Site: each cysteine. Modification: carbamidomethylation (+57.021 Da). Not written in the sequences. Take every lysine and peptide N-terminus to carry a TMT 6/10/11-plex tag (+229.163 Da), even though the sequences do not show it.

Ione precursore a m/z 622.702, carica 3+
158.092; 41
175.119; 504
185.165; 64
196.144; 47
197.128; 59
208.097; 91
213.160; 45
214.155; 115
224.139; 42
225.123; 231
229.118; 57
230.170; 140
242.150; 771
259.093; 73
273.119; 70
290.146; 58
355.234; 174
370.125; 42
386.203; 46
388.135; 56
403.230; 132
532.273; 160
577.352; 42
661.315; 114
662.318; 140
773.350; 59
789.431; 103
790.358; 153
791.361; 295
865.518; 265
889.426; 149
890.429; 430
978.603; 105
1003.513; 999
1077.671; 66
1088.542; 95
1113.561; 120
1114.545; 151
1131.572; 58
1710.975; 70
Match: YKDLVPDNSK, probability 90%
PTMs: only the fixed ones
Elemental formula: C76[13C]12H143N16[15N]3O24
Theoretical neutral mass: 1865.0867 Da
Intensity explained: 11%
Backbone bonds with an ion: 4 of 9
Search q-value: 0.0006
Neutral mass: 1865.084 Da
Order not fixed by the main ion series: Y1-D3, P6-D7, N8-K10
Peak labels: 230.17 [whole tag], 577.35 [y3], 789.43 [y5], 865.52 [b3], 978.60 [b4], 1077.67 [b5]

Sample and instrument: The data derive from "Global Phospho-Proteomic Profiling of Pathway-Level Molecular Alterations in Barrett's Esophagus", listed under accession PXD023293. Origin (species): Homo sapiens. Experimental condition: material: esophageal biopsy; multiplexed: Barrett's esophagus, paired adjacent normal and non-Barrett's control biopsies. Protein digestion was performed with trypsin. Tandem mass spectra were obtained on Q Exactive HF-X. Multiply charged fragments may be listed at their singly charged m/z, since the data were charge-deconvoluted.